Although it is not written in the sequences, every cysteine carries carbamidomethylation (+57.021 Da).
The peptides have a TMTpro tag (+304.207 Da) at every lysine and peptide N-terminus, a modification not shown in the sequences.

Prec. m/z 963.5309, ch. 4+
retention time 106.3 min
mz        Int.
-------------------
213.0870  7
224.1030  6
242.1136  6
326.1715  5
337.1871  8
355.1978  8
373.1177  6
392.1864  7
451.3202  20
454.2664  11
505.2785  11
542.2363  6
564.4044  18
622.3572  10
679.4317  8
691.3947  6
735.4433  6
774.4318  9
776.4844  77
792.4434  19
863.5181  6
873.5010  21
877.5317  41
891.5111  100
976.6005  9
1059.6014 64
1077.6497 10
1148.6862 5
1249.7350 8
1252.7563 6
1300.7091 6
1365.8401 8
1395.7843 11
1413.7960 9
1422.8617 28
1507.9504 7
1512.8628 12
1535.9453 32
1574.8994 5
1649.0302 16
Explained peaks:
451.3202,y1+ +K
564.4044,y2+ +L
679.4317,y3+ +D
776.4844,y4+ +P
877.5317,y5+ +T
976.6005,y6+ +V
1077.6497,y7+ +T
1148.6862,y8+ +A
1249.7350,y9+ +T
1574.8994,y12+ +PDI
691.3947,b4+
792.4434,b5+ +T
891.5111,b6+ +V
1059.6014,b8+ +PA
1300.7091,b11+ +PGS
1413.7960,b12+ +L
1512.8628,b13+ +V
774.4318,b5-H2O+
873.5010,b6-H2O+
1395.7843,b12-H2O+
863.5181,a6+
213.0870,internal PD
224.1030,internal PGS-H2O
242.1136,internal PGS
326.1715,internal PDI
355.1978,internal PGSL
373.1177,internal CPD
454.2664,internal PGSLV
Hits:
1) VGTETVPAPGSLVISAYAVCPDITATVTPDLK (confident, 99%)
Mods: only the fixed ones; Precursor error: +0.3 ppm; Matched intensity: 78%; Bonds covered: 17 of 31; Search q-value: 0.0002; Protein match: Phosphoribosylformylglycinamidine synthase (Pfas, D4AB17); Residues: 811-842; Protein's organism: Rattus norvegicus; Precursor neutral mass: 3850.094 Da; Residues the ladder does not order: V1-E4, P7-A8, P9-S11, I14-C20, P21-I23

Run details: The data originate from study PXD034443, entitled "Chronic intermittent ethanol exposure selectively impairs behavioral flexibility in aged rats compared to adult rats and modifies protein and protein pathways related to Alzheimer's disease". The origin of the sample is Rattus norvegicus. Experimental condition: material: hippocampus; time: young adult (8 weeks old at start); tmt mix: ethanol gavage and water gavage rats; fraction: 6. The digesting enzyme was trypsin. Data were collected on Q Exactive HF.